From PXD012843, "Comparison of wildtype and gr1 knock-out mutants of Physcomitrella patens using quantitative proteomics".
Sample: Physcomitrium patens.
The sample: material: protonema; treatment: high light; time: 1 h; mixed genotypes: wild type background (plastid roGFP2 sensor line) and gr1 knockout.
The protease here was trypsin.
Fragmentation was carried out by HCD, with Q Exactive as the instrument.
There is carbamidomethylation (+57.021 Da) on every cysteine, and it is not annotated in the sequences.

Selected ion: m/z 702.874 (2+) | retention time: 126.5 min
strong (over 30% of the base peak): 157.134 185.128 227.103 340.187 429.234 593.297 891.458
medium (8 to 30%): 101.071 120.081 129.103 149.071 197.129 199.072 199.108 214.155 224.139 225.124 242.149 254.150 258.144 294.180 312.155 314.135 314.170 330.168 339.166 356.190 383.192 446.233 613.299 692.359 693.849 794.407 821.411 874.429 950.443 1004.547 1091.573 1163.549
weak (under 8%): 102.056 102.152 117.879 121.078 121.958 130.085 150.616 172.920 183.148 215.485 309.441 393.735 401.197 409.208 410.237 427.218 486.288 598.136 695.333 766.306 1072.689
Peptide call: ALESLPLENYQK 0.90
Mods: none | Molecular formula: C63H101N15O21 | Calculated monoisotopic mass: 1403.7296 Da | Intensity explained: 44% | Precursor neutral mass: 1403.733 Da | Order not fixed by the main ion series: A1-L2, L7-K12
Identified fragments: 101.071 [immonium Q], 102.056 [immonium E], 129.103 [y1-H2O], 130.085 [y1-NH3], 157.134 [a2], 185.128 [b2], 258.144 [y2-NH3], 312.155 [internal-LES-H2O], 314.170 [b3], 330.168 [internal-LES], 340.187 [internal-PLE], 383.192 [b4-H2O], 401.197 [b4], 427.218 [internal-ESLP], 446.233 [y7^2], 794.407 [y6], 874.429 [y7-NH3], 891.458 [y7], 1004.547 [y8], 1091.573 [y9]
Probably co-isolated: QLNVEEVPSDFK, 2+, precursor 702.85. Ions: 242.149 [b2], 294.180 [y2], 356.190 [b3], 409.208 [y3], 593.297 [y5], 692.359 [y6], 950.443 [y8]